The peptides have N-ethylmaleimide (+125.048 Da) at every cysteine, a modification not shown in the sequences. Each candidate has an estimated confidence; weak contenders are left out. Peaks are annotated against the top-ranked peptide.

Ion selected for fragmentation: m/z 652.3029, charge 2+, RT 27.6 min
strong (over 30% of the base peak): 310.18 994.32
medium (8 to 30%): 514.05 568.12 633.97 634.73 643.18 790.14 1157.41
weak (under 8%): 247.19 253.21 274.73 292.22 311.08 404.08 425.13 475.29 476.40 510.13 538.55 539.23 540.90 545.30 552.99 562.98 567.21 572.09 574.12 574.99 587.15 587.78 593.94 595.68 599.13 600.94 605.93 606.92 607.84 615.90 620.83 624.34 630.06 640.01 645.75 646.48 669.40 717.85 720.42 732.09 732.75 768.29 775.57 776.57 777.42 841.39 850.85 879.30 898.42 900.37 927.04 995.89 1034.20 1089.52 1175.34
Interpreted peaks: {"y2+": 310.18, "y3+": 425.13, "b4+": 514.05, "y4+": 572.09, "b5+": 600.94, "parent-H2O++": 643.18, "b6+": 732.09, "y6+": 790.14, "b7+": 879.30, "b8+": 994.32, "y8+": 1034.20, "b9+": 1157.41}
Candidate sequences:
1. LREDSMFDYK - 99%
Elemental formula: C57H86N14O19S
Theoretical neutral mass: 1302.5914 Da
Precursor mass error: -0.1 ppm
Bond coverage: 7 of 9
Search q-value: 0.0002
Measured neutral mass: 1302.591 Da

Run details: The proteins were cleaved with trypsin. Instrument used: Orbitrap Fusion Lumos. Fragmentation used: CID. Fragment m/z values are accurate only to about 0.5.